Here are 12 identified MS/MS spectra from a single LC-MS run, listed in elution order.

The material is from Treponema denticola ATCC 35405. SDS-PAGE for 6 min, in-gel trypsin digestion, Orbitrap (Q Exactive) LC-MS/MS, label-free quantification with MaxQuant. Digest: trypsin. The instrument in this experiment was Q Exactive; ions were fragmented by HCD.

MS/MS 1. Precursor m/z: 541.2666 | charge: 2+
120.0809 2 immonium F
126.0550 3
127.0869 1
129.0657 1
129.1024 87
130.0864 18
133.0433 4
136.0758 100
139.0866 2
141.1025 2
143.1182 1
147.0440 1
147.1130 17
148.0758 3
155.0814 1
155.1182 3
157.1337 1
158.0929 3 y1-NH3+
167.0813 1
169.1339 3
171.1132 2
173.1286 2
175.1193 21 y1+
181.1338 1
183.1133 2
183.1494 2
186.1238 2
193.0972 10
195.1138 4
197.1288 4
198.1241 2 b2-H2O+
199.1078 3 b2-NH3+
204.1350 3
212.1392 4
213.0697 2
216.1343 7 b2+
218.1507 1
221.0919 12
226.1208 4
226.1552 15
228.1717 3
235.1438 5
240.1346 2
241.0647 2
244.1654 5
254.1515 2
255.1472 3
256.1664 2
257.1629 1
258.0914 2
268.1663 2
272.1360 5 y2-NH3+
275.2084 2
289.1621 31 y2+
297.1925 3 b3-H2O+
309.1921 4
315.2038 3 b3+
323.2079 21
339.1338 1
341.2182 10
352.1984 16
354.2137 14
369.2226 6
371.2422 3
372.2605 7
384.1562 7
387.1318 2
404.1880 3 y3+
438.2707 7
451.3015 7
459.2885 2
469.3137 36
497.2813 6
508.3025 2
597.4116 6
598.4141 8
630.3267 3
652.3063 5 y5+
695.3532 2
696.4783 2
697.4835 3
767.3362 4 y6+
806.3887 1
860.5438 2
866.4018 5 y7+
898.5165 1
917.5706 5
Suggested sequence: SKVDTFN(+0.98)NR (prob. 98%)
Modifications: deamidation on N7
Theoretical neutral mass: 1080.5200 Da
Share of listed intensity explained: 16%
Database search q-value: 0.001
Residues whose order the peaks leave open: S1-K2, T5-F6

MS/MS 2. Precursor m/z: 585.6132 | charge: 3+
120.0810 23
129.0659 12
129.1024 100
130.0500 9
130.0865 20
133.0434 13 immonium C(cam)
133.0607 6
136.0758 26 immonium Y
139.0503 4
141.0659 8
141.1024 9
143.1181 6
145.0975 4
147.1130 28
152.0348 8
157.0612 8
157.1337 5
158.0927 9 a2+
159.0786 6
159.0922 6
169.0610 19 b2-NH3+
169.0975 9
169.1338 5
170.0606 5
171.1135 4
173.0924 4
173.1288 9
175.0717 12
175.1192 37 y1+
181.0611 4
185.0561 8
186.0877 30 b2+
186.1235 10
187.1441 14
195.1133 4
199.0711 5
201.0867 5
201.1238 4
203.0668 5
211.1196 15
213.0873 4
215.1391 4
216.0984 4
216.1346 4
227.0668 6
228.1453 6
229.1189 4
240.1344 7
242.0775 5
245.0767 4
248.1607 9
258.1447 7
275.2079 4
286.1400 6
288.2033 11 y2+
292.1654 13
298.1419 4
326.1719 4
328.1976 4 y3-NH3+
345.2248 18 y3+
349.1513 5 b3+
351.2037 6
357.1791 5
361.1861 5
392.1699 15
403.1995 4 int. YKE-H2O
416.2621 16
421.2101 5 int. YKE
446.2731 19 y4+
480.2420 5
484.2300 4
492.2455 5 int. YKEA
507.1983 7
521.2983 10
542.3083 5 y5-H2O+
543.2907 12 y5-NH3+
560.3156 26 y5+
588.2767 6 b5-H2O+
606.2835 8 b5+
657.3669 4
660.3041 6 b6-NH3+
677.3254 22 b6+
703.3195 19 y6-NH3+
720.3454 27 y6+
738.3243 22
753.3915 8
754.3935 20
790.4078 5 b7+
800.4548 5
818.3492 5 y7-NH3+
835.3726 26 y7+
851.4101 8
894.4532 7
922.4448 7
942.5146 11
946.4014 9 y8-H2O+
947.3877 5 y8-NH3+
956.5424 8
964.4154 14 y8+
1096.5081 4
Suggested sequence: GQYKEAIEDC(+57.02)NTGIR selected as M+1 (prob. 99%)
Modifications: carbamidomethylation on C10
Theoretical neutral mass: 1752.8101 Da
Share of listed intensity explained: 38%
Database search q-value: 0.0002
Residues whose order the peaks leave open: G1-Q2, K4-E5

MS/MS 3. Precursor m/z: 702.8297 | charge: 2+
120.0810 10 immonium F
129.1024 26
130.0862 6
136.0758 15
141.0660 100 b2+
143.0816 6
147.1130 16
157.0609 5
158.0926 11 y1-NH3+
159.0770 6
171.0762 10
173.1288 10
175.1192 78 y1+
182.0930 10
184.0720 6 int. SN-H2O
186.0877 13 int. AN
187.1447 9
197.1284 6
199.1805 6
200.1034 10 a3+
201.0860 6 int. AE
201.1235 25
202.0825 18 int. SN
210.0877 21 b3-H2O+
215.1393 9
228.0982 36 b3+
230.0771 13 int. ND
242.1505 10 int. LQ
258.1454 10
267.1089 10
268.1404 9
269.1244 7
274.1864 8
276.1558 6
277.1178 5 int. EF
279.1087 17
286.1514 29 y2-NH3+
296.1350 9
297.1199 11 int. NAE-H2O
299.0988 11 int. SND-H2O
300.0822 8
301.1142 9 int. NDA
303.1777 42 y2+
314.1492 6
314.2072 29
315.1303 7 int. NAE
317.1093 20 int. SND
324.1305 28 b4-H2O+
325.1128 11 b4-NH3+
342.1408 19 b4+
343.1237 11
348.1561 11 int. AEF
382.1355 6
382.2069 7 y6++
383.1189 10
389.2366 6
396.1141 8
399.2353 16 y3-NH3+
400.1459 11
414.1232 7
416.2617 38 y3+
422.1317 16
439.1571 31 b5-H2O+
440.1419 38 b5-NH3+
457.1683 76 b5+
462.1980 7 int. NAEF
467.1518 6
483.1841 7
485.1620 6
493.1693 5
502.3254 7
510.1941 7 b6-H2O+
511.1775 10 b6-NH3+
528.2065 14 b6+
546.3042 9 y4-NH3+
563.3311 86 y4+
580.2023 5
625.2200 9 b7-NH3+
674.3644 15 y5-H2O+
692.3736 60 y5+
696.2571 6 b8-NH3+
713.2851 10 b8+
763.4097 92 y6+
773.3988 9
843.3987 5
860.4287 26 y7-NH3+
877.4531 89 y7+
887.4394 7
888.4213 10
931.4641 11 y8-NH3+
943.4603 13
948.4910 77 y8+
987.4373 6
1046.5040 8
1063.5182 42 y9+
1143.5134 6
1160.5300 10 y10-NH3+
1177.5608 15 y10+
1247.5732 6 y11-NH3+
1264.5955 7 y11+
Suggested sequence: (+26.02)-GGSNDANAEFLQR (prob. 85%)
Modifications: an acetaldehyde adduct on the N-terminus
Theoretical neutral mass: 1403.6430 Da
Share of listed intensity explained: 75%
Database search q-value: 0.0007
Residues whose order the peaks leave open: G1-G2

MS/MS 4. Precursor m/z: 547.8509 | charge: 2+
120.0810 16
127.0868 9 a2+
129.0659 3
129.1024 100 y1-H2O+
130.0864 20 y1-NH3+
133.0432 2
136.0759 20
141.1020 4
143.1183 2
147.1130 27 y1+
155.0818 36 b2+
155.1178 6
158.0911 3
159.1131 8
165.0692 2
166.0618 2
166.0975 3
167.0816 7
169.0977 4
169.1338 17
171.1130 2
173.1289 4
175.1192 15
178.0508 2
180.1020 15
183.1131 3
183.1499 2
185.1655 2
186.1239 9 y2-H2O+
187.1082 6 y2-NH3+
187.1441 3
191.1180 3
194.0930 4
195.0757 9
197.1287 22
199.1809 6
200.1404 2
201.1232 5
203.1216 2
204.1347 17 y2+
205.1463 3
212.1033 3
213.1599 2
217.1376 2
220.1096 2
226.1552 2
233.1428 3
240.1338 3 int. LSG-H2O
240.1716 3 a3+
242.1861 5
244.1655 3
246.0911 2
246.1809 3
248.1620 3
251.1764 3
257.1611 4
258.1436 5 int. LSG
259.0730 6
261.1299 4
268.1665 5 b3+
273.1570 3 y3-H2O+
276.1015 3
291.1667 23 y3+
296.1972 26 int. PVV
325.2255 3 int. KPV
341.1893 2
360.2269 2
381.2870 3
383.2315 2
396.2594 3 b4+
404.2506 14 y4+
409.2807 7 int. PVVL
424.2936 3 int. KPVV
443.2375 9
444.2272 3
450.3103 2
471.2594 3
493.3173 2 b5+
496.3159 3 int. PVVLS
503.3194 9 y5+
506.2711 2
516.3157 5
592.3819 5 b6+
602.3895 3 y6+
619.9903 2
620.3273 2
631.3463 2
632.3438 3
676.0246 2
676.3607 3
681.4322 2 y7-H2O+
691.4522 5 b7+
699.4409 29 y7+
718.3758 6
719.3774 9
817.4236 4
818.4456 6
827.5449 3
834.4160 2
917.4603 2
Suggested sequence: (+26.02)-AGLKPVVLSGK (prob. 90%)
Modifications: an acetaldehyde adduct on the N-terminus
Theoretical neutral mass: 1093.6859 Da
Share of listed intensity explained: 53%
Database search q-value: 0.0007
Residues whose order the peaks leave open: A1-G2

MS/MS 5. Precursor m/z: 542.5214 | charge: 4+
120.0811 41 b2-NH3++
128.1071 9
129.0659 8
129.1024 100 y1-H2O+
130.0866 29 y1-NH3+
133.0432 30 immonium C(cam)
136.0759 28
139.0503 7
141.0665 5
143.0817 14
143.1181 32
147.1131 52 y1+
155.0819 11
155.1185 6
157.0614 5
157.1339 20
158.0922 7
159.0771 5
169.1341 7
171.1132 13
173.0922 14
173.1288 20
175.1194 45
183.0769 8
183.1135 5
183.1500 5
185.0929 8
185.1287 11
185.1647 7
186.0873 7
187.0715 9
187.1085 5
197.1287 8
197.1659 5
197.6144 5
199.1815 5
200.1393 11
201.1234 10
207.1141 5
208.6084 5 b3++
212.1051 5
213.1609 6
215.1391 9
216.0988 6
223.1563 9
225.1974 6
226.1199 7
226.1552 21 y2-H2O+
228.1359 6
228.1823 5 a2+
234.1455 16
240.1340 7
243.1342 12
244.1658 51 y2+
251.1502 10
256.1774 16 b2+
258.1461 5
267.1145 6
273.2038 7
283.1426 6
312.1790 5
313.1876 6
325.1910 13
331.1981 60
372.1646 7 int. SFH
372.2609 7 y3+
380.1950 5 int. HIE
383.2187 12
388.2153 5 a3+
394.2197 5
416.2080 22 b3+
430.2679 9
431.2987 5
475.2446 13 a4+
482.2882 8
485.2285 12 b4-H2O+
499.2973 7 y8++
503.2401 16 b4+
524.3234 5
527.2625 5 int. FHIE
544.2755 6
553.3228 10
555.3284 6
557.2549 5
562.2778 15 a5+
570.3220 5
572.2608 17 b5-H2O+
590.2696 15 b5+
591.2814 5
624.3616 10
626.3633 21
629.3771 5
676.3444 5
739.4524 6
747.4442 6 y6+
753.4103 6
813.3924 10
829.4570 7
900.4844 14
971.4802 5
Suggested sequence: RVC(+57.02)SSC(+57.02)GQSFHIEFVKPK selected as M+1 (prob. 99%)
Modifications: carbamidomethylation on C3 and carbamidomethylation on C6
Theoretical neutral mass: 2165.0510 Da
Share of listed intensity explained: 40%
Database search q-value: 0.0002
Residues whose order the peaks leave open: R1-V2, C6-F10, H11-I12, E13-V15

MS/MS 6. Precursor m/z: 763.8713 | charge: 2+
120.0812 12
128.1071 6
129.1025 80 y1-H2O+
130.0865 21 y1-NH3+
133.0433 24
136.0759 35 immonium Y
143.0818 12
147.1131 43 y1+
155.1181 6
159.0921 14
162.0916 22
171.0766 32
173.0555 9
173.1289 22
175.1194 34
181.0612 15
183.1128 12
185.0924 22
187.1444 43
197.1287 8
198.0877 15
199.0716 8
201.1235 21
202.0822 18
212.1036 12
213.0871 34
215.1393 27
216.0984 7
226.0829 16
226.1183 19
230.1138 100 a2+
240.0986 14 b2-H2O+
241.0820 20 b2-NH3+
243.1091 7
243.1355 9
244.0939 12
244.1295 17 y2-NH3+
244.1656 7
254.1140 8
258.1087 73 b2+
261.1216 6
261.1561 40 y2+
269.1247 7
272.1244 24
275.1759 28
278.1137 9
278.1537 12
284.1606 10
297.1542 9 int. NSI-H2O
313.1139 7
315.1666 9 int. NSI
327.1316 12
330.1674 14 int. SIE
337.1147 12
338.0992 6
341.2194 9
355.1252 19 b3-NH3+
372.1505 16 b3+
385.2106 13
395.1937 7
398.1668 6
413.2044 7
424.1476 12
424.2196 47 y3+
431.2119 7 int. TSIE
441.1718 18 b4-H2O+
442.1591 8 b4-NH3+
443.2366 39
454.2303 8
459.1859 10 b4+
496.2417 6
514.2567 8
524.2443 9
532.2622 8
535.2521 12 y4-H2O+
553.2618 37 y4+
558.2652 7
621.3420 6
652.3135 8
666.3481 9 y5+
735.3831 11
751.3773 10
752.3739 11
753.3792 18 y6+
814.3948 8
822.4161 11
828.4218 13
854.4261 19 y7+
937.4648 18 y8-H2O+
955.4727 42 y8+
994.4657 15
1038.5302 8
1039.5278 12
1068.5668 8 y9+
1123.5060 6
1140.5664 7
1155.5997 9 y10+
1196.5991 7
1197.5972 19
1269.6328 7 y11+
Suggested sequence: NE(+14.02)NSITTSIEYNK (prob. 90%)
Modifications: methylation on E2
Theoretical neutral mass: 1525.7260 Da
Share of listed intensity explained: 45%
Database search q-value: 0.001
Residues whose order the peaks leave open: N1-E2

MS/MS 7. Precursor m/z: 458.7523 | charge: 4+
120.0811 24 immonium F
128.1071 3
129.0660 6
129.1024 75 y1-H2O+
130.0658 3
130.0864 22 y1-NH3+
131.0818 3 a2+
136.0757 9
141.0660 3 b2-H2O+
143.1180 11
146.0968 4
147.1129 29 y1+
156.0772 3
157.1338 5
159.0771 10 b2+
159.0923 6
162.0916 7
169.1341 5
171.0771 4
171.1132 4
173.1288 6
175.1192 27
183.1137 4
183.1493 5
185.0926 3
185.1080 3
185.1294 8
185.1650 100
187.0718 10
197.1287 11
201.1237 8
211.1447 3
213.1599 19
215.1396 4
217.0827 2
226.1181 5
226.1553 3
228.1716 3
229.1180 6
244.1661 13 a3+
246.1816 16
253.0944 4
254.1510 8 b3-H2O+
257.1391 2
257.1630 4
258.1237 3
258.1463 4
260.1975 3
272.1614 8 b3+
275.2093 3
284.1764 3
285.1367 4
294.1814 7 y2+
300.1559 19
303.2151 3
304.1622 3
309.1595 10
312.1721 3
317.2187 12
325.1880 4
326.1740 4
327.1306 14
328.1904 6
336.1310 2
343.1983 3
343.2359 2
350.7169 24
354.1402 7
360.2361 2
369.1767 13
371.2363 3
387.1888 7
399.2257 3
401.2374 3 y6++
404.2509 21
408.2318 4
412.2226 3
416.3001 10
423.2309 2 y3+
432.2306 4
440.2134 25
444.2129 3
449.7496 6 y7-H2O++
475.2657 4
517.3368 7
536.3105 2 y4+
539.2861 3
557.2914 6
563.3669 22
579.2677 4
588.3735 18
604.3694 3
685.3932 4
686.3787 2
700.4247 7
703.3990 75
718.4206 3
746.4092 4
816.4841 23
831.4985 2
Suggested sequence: TGLKPSSLMDHKLEFK selected as M+1 (prob. 85%)
Modifications: none
Theoretical neutral mass: 1829.9710 Da
Share of listed intensity explained: 22%
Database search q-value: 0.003
Residues whose order the peaks leave open: T1-G2, K4-D10, H11-K12

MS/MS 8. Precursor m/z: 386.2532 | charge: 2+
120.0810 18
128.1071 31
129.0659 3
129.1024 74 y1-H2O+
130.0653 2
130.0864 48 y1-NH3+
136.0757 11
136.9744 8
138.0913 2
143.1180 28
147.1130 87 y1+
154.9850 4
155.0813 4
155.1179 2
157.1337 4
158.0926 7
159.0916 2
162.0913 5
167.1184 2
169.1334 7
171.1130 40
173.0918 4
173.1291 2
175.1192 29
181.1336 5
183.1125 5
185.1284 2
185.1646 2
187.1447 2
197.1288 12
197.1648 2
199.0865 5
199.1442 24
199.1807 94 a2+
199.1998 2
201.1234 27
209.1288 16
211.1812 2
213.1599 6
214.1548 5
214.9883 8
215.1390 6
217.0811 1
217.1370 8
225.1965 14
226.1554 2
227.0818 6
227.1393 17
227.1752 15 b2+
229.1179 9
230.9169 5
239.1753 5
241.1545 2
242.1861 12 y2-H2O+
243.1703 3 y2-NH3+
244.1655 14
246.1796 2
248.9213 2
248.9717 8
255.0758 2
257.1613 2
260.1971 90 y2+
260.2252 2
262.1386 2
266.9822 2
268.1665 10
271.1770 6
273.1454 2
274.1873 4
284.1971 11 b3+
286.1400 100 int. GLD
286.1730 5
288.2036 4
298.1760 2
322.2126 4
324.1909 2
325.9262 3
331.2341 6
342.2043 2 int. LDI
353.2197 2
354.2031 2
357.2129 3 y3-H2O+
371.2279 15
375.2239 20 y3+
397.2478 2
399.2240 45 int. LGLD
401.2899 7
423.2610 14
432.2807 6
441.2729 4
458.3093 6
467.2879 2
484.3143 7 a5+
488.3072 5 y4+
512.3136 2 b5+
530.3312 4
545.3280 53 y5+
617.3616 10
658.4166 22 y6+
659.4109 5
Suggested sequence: LLGLDIK (prob. 90%)
Modifications: none
Theoretical neutral mass: 770.4902 Da
Share of listed intensity explained: 55%
Residues whose order the peaks leave open: none

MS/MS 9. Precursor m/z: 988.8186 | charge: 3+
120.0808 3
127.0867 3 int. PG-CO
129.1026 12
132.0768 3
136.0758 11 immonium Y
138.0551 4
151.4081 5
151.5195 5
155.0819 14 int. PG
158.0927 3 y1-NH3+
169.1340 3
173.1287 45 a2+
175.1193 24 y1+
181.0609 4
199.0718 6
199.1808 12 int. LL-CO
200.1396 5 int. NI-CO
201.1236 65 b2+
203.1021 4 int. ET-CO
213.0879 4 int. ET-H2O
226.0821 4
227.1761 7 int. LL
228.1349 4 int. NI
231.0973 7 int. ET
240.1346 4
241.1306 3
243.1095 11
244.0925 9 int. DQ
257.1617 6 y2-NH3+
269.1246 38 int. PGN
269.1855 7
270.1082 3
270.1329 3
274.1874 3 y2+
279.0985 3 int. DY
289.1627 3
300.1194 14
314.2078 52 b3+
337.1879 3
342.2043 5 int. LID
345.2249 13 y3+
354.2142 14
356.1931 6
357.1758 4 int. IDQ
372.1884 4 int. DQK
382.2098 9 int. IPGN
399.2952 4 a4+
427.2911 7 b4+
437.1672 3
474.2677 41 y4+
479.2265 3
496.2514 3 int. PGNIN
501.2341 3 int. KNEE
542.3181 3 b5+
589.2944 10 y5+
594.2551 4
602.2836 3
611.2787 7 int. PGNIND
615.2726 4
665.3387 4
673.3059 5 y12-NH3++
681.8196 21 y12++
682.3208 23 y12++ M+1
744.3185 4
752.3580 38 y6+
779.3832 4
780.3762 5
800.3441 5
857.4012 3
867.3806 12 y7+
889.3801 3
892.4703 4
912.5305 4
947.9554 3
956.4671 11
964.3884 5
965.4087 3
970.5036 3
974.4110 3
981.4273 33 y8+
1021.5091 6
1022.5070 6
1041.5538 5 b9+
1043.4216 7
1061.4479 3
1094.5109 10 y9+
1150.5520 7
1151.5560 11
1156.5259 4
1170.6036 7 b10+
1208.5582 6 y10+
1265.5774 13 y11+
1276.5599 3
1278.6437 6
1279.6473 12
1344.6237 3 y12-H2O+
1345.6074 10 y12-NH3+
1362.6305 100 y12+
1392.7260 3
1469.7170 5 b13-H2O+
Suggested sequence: SLLIDQKNEETESIPGNINDYDEAVR selected as M+2 (prob. 99%)
Modifications: none
Theoretical neutral mass: 2961.4203 Da
Share of listed intensity explained: 73%
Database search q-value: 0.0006
Residues whose order the peaks leave open: S1-L2, Q6-E9, T11-I14

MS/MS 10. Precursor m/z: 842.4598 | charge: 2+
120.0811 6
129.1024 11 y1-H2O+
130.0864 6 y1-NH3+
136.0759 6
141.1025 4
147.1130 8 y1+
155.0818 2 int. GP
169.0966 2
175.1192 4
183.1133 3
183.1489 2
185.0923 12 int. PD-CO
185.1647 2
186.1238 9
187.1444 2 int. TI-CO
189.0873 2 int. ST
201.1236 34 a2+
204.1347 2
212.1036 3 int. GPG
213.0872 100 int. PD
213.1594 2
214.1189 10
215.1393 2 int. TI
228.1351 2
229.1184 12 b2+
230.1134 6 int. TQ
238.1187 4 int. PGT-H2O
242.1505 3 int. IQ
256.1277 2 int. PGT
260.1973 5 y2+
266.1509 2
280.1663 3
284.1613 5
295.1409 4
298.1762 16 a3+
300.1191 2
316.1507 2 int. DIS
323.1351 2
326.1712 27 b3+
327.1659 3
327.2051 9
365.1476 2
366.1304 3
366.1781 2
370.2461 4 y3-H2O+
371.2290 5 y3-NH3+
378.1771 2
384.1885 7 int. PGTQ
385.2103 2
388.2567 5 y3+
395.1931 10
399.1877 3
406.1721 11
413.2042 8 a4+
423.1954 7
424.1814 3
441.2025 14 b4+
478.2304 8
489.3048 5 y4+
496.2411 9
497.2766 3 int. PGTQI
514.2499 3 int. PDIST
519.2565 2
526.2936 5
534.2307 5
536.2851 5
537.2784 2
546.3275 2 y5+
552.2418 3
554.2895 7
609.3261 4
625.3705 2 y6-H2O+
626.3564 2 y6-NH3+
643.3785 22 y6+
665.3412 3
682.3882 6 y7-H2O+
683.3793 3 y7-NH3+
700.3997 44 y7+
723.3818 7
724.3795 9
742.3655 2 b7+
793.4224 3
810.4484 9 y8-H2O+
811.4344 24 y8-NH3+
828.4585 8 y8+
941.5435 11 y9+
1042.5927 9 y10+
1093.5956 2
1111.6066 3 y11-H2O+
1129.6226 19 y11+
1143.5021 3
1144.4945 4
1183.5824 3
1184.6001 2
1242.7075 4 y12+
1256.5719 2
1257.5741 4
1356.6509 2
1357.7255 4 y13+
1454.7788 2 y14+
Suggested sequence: DLPDISTIQGPGTQIK selected as M+1 (prob. 90%)
Modifications: none
Theoretical neutral mass: 1681.8887 Da
Share of listed intensity explained: 69%
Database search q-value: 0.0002
Residues whose order the peaks leave open: D1-L2

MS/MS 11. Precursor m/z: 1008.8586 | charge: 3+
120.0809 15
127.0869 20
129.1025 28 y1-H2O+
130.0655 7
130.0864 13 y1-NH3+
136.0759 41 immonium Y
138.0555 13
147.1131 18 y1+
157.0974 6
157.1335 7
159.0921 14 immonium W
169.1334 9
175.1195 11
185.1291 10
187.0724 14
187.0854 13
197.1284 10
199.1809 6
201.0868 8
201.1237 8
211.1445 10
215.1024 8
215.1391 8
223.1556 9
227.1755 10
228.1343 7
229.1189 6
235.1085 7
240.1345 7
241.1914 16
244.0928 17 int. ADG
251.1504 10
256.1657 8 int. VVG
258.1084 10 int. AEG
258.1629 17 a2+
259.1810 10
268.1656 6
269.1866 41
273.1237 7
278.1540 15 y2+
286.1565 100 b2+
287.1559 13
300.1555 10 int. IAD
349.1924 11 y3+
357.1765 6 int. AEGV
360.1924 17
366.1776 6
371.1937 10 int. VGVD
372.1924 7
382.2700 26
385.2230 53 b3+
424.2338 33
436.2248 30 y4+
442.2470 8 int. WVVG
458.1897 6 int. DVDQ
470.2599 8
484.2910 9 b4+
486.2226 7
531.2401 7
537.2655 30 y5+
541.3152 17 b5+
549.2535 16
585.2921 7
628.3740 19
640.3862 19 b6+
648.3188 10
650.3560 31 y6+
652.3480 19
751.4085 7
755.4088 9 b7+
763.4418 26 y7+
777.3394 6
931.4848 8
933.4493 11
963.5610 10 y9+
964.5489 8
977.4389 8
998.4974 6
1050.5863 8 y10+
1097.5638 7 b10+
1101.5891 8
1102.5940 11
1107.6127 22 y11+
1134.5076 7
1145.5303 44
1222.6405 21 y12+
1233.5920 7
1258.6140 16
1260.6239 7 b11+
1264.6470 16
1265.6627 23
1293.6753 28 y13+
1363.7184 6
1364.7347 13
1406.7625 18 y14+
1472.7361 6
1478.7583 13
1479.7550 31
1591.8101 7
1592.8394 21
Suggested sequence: VWVVGVDVDQYAEGVIADGSSIILTSAMK selected as M+2 (prob. 99%)
Modifications: none
Theoretical neutral mass: 3021.5369 Da
Share of listed intensity explained: 46%
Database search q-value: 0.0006
Residues whose order the peaks leave open: V1-W2, V8-Q10, A12-V15, S21-I22

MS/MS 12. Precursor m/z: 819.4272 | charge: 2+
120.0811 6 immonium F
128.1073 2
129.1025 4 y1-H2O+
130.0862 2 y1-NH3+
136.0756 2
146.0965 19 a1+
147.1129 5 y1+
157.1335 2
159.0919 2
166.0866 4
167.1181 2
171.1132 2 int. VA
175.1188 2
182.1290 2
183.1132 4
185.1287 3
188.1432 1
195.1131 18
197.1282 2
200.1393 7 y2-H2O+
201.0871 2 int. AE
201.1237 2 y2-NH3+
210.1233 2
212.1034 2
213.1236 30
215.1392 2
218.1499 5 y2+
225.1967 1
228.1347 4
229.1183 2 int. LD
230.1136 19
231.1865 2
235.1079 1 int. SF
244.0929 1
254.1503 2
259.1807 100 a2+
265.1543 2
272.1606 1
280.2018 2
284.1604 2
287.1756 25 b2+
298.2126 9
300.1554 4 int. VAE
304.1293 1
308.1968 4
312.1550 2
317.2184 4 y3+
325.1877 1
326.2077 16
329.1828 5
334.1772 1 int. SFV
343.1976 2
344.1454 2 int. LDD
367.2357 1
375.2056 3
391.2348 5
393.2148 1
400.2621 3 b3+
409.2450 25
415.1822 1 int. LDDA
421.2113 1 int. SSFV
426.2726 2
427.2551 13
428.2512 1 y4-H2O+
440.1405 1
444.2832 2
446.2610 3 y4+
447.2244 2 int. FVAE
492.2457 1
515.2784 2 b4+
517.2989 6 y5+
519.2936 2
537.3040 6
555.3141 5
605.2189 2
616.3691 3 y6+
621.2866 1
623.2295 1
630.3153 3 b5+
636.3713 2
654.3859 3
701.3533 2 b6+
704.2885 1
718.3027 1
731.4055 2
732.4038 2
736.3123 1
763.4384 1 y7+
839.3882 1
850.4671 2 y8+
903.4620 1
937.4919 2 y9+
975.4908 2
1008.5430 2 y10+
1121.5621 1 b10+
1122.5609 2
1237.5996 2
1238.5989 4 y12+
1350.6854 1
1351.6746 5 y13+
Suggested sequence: (+26.02)-FILDDASSFVAEVAK (prob. 90%)
Modifications: an acetaldehyde adduct on the N-terminus
Theoretical neutral mass: 1636.8348 Da
Share of listed intensity explained: 48%
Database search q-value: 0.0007
Residues whose order the peaks leave open: F1-I2